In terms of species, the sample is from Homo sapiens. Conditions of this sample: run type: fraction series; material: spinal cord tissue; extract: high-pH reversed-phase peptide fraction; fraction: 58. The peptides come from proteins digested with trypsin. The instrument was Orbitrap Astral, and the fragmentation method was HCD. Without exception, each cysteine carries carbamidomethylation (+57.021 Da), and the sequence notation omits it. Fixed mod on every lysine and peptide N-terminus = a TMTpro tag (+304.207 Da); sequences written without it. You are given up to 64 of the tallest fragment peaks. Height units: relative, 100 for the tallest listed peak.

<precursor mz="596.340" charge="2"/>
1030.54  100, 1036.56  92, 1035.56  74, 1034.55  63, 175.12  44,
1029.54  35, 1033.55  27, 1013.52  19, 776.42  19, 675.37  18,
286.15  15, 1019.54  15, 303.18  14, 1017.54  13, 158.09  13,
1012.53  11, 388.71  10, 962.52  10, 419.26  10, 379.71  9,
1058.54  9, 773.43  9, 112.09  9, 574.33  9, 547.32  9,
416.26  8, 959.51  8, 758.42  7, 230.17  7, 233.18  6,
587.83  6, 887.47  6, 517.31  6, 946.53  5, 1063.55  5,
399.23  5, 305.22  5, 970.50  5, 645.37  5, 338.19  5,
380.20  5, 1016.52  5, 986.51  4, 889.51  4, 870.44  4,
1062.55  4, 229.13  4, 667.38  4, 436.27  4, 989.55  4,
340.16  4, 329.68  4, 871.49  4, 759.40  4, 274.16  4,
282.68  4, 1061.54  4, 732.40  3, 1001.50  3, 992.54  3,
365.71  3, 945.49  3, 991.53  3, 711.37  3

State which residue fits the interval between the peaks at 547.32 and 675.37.
Gap 128.05: glutamine (Q), residue mass 128.06.

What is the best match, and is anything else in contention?
NQQTIGAR - near certain

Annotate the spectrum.
175.12: y1, 303.18: y3, 416.26: y4, 517.31: y5, 645.37: y6, 773.43: y7, 419.26: b1, 547.32: b2, 675.37: b3, 776.42: b4, 889.51: b5, 946.53: b6, 158.09: y1-17, 229.13: y2-17, 286.15: y3-17, 399.23: y4-17, 758.42: b4-18, 759.40: b4-17, 871.49: b5-18, 587.83: precursor-17^2+, 112.09: Imm-R-17, 305.22: tag ion

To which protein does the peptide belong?
eIF5-mimic protein 2 (BZW1, Q7L1Q6), residues 247 to 254.

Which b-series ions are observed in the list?
b1, b2, b3, b4, b5 and b6.